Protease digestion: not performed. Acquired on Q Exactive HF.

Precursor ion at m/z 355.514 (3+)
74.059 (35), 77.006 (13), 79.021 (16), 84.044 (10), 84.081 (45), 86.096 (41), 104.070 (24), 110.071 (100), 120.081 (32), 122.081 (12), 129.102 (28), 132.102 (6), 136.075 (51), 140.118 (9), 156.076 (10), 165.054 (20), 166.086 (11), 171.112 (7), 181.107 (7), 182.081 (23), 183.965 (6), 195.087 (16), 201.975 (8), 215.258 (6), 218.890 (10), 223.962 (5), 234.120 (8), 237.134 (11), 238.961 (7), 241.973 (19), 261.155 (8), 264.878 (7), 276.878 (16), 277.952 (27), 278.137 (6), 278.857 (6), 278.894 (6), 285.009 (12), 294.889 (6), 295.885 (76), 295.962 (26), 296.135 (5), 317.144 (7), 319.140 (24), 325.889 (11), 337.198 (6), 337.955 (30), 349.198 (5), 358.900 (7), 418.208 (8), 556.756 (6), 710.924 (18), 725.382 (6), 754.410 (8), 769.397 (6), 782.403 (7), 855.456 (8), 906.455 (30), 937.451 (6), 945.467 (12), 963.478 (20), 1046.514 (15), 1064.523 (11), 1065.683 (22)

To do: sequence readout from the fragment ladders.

The precursor, m/z 355.514 with charge state 3+, has neutral mass 1063.520 Da.

y series read C-terminus first; origin at water plus a proton (19.018):
y1 182.081: +163.063 = Y
y2 319.140: +137.059 = H
y3 418.208: +99.068 = V
y(n) 769.397: +351.189 = a gap of unknown composition
y(n) 906.455: +137.058 = H
y(n) 963.478: +57.023 = G
From: last y ion; to: whole peptide (MH+); difference: 101.05 = T

Reading, N- to C-terminus: TGH[351.189 Da]VHY (unresolved stretches are given as masses).

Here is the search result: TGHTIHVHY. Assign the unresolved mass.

The gap of 351.189 is TIH, calculated 351.191.
The peptide's calculated mass is 1063.520 Da.

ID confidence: almost certain, 99%
Labelled peaks: 74.06 = a(1); 86.10 = imm. L/I; 110.07 = imm. H; 136.08 = imm. Y; 182.08 = y(1); 278.14 = y(4) 2+; 296.14 = b(3); 319.14 = y(2); 418.21 = y(3); 769.40 = y(6); 906.46 = y(7); 945.47 = y(8)-H2O; 963.48 = y(8); 1064.52 = parent